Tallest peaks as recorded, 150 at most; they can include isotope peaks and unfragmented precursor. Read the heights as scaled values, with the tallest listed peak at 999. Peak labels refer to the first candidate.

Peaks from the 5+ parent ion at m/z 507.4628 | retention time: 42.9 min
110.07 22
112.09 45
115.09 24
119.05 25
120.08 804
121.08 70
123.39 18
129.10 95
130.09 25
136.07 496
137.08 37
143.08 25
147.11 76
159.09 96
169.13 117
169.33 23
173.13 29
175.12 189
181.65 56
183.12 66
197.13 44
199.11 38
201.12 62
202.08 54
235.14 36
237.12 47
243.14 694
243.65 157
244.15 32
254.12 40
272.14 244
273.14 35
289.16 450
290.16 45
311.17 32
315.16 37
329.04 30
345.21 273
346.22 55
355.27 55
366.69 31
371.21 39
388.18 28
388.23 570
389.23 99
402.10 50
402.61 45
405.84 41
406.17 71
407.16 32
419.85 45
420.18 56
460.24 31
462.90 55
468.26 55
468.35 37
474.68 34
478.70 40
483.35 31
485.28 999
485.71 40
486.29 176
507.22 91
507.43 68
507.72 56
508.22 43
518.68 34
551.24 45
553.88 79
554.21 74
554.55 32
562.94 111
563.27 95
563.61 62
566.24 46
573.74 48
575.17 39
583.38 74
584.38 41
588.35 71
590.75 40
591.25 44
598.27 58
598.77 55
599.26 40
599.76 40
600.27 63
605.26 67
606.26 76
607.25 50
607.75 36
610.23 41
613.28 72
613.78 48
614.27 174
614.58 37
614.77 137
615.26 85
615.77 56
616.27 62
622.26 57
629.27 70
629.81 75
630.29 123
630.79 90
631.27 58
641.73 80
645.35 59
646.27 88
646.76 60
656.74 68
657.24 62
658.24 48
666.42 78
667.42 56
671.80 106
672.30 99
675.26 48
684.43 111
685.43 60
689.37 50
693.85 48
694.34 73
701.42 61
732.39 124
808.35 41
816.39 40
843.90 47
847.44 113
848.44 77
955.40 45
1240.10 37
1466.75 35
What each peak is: 110.07 [H immonium] | 120.08 [F immonium] | 121.08 [F immonium 13C] | 129.10 [y1-H2O] | 130.09 [y1-NH3] | 136.07 [Y immonium] | 137.08 [Y immonium 13C] | 147.11 [y1] | 159.09 [W immonium] | 169.13 [b3-H2O++] | 345.21 [y3] | 346.22 [y3 13C] | 355.27 [b3] | 366.69 [y7++] | 388.18 [internal SGKD] | 460.24 [y4] | 462.90 [y15+++] | 468.35 [b4] | 562.94 [y18+++] | 563.27 [y18+++ 13C] | 563.61 [y18+++ 13C2] | 583.38 [b5] | 584.38 [b5 13C] | 629.81 [y13++] | 645.35 [y6] | 666.42 [b6-H2O] | 667.42 [b6-H2O 13C] | 684.43 [b6] | 685.43 [b6 13C] | 693.85 [y15++] | 732.39 [y7] | 843.90 [y18++]
Potential peptides:
* KIIIDTYGGWGAHGGGAFSGKDPTK, 0.99
Chemical formula: C115H173N31O34; Calculated monoisotopic mass: 2532.2761 Da; Error: +0.6 ppm; Intensity explained: 29%; Cleavages seen: 12 of 24; Order not fixed by the main ion series: K1-I3, G8-W10, G11-A12, H13-F18, G20-K21, P23-T24

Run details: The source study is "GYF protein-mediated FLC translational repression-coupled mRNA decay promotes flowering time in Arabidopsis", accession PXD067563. The origin of the sample is Arabidopsis thaliana. Proteolytic enzyme: trypsin. The measurements used Orbitrap Eclipse as the mass spectrometer and HCD for fragmentation.